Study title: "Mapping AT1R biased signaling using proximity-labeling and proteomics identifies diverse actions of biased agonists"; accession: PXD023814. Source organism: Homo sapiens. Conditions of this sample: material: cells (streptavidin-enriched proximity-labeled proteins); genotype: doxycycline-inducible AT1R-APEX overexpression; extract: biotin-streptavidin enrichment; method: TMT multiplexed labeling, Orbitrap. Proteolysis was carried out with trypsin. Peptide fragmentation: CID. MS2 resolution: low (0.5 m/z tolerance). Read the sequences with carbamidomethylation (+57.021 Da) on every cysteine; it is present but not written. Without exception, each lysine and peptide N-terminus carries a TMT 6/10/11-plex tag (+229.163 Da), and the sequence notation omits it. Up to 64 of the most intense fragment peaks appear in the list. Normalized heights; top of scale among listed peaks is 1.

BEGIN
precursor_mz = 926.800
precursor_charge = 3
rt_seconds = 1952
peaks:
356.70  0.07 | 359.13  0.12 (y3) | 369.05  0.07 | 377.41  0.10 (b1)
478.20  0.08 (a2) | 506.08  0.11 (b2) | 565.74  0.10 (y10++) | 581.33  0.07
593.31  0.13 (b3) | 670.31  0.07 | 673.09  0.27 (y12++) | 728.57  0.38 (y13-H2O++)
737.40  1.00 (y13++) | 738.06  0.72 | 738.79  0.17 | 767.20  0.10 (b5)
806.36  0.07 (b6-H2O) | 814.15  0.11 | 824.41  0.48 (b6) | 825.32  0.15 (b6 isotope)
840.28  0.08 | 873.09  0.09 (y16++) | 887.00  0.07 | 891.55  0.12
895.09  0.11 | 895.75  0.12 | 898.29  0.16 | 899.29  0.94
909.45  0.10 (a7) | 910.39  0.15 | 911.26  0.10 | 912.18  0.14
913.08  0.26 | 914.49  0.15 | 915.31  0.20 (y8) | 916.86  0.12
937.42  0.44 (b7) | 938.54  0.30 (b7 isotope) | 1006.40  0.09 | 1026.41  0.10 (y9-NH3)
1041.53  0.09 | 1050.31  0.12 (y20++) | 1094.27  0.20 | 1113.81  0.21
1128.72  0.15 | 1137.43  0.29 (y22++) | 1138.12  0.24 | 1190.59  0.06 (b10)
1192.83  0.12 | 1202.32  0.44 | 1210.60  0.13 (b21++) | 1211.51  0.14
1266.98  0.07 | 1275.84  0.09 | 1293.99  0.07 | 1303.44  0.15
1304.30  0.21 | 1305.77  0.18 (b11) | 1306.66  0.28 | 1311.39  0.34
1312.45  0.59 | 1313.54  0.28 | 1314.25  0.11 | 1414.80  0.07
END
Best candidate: FESSSGLPGVDETLSQGQSQRPSR - 99%
Molecular formula: C113[13C]4H189N34[15N]O43 | Observed mass: 2777.378 Da